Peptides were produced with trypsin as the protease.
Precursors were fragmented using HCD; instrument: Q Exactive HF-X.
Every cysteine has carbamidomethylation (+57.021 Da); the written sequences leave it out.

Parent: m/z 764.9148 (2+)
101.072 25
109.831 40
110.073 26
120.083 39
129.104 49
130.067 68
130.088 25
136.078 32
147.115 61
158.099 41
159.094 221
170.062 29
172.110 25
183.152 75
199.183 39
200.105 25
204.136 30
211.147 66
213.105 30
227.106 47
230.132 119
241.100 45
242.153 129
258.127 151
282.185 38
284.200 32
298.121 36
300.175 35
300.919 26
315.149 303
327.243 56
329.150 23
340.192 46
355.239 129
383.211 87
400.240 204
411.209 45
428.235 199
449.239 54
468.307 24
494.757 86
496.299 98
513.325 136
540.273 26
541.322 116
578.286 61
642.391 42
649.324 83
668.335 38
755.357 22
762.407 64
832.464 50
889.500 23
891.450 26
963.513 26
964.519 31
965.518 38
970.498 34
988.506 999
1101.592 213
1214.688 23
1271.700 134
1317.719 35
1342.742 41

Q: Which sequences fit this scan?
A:
- WAGLLPEIAEQSSK [0.99]

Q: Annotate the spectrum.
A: Imm-Q = 101.072; y1-H2O = 129.104; y1-NH3 = 130.088; y1 = 147.115; Imm-W = 159.094; internal-LP-CO = 183.152; internal-LP = 211.147; internal-PE = 227.106; a2 = 230.132; internal-AGL = 242.153; b2 = 258.127; internal-GLL = 284.200; b3 = 315.149; internal-AEQ = 329.150; internal-LPE = 340.192; internal-AGLL = 355.239; a4 = 400.240; b4 = 428.235; y4 = 449.239; y9²⁺ = 494.757; a5 = 513.325; internal-PEIAE = 540.273; b5 = 541.322; y5 = 578.286; y6 = 649.324; internal-PEIAEQ = 668.335; y7 = 762.407; y8 = 891.450; y9-H2O = 970.498; y9 = 988.506; y10 = 1101.592; y11 = 1214.688; y12 = 1271.700; y13 = 1342.742

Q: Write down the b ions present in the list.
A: b2, b3, b4 and b5.

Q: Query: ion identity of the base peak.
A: Identity of m/z 988.506: y9 - the last 9 residues (PEIAEQSSK), charge 1+.

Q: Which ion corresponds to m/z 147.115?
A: m/z 147.115, ion y1, the last residue (K), charge 1+.

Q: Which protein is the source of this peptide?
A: Ribonuclease R (rnr, A0AAW9JXW4, Carnobacterium maltaromaticum), residues 601 to 614.